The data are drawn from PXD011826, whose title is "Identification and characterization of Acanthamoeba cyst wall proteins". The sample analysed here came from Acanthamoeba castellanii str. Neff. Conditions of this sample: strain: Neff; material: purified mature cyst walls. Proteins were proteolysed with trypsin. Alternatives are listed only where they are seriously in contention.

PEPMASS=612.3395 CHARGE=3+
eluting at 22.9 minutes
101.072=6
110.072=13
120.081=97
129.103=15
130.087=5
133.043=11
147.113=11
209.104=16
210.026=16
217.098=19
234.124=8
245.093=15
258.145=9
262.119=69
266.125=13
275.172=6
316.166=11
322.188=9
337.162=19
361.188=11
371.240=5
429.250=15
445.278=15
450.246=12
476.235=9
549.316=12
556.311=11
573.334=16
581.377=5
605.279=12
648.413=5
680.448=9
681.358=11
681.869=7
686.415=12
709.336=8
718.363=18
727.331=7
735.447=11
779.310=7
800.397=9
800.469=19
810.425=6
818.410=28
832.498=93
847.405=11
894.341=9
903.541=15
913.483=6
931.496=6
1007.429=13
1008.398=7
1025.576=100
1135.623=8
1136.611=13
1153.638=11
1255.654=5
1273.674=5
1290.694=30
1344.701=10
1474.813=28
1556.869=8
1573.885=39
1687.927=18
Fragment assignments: {"y1": 147.113, "y2": 275.172, "y4": 445.278, "y5": 573.334, "y6": 686.415, "y7": 800.469, "y9": 1025.576, "y10": 1153.638, "y11": 1290.694, "y13": 1474.813, "y14": 1573.885, "y15": 1687.927, "b2": 262.119, "b3": 361.188, "b7": 810.425, "y1-H2O": 129.103, "y1-NH3": 130.087, "y2-NH3": 258.145, "y5-NH3": 556.311, "y10-NH3": 1136.611, "y11-NH3": 1273.674, "y12-NH3": 1344.701, "y14-NH3": 1556.869, "b2-NH3": 245.093, "a2": 234.124, "internal-AH": 209.104, "internal-HQ": 266.125, "internal-IAH": 322.188, "internal-AHQ": 337.162, "internal-IAHQ": 450.246, "imm(Q)": 101.072, "imm(H)": 110.072, "imm(F)": 120.081}
Leading candidate: FNVIAHQPQNIQGLQK [90%]
Modifications: none
Elemental formula: C82H131N25O23
Error: +6.4 ppm
Share of listed intensity explained: 62%
Backbone bonds with an ion: 12 of 15
Species: Acanthamoeba castellanii
Neutral mass: 1833.997 Da